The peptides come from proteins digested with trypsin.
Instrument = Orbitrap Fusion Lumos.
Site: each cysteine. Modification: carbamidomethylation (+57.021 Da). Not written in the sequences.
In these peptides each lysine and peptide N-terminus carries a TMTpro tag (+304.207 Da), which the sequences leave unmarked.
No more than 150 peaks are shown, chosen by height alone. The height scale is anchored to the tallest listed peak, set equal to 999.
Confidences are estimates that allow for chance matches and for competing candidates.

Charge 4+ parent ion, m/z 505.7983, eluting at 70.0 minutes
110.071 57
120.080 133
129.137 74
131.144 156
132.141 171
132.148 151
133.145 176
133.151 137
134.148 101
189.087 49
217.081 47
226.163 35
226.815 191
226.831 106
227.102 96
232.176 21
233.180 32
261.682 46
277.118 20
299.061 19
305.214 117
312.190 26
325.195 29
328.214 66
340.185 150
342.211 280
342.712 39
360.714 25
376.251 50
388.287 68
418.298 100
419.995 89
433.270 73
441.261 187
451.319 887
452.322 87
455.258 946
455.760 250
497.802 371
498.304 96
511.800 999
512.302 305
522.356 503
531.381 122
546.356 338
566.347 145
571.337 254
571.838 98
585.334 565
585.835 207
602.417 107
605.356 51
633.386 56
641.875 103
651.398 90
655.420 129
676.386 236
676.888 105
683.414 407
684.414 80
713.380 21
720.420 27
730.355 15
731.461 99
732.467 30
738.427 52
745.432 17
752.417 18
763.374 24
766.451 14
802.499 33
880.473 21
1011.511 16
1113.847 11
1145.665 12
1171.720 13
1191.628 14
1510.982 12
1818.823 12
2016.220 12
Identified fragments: 451.319 y1 +K; 226.163 y1^2; 522.356 y2 +A; 261.682 y2^2; 651.398 y3 +E; 738.427 y4 +S; 376.251 b1 +A; 546.356 b3 +VA; 683.414 b4 +H; 342.211 b4^2; 455.258 b6^2 +PE; 511.800 b7^2 +L; 585.334 b8^2 +F; 641.875 b9^2 +L; 633.386 y3-H2O; 720.420 y4-H2O; 360.714 y4-H2O^2; 676.386 b10-H2O^2; 655.420 a4; 189.087 SE-CO internal; 217.081 SE internal; 227.102 PE internal; 340.185 PEL internal; 110.071 imm H; 120.080 imm F; 305.214 tag ion; 129.137 tag reporter; 131.144 tag reporter; 132.141 tag reporter; 132.148 tag reporter; 133.145 tag reporter; 133.151 tag reporter; 134.148 tag reporter; 342.712 b4^2+i; 452.322 y1+i; 455.760 b6^2+i; 512.302 b7^2+i; 585.835 b8^2+i; 676.888 b10-H2O^2+i; 684.414 b4+i
Proposed peptide: AVAHPELFLSEAK - very high
PTMs: only the fixed ones
Elemental formula: C81[13C]14H152N18[15N]4O25
Theoretical neutral mass: 2019.1650 Da
Error: -0.5 ppm
Share of listed intensity explained: 76%
Neutral mass: 2019.164 Da